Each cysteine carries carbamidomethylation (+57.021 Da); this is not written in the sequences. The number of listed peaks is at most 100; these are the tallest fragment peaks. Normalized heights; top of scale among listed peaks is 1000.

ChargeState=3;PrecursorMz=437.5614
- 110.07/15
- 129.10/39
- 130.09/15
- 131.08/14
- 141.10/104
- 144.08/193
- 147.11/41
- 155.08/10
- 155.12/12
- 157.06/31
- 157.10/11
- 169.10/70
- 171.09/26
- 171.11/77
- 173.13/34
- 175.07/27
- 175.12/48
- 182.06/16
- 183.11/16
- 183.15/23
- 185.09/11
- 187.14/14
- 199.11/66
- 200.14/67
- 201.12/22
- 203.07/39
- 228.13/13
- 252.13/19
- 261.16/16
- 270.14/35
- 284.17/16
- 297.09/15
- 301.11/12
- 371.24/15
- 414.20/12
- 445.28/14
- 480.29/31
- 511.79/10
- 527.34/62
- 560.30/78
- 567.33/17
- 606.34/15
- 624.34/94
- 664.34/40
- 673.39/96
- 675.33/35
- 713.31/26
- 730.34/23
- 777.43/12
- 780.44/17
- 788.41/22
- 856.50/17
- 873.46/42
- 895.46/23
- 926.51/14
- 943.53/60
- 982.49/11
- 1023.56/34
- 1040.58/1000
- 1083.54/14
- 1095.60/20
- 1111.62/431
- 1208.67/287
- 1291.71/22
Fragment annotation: y(1) +K at 147.11, y(2) +H at 284.17, y(4) +PV at 480.29, y(5) +S at 567.33, y(6) +G at 624.34, y(8) +GV at 780.44, y(9) +D at 895.46, y(10) +S at 982.49, y(11) +T at 1083.54, b(2) +NL at 228.13, y(1)-H2O at 129.10, y(1)-NH3 at 130.09, y(6)-H2O at 606.34, a(2) at 200.14, immonium H at 110.07
Top candidate: NLTSDGVGSPVHK (probable, 90%)
Modifications: none; Elemental formula: C55H91N17O20; Theoretical neutral mass: 1309.6626 Da; Cleavages seen: 9 of 12; Measured neutral mass: 1309.662 Da; Order taken from the database: N1-L2, G6-V7, P10-V11

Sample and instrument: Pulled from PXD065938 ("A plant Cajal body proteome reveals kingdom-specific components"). The biological source of the sample is Nicotiana benthamiana. Experimental condition: material: leaf nuclear fractions and isolated Cajal bodies; extract: fluorescence-activated sorted nuclei and particles, crosslink reversed; method: label-free, Orbitrap Exploris 480, top20 HCD; pooled peak list. The digestion used trypsin. Where isotope peaks gave a fragment's charge, it was converted to its singly charged m/z.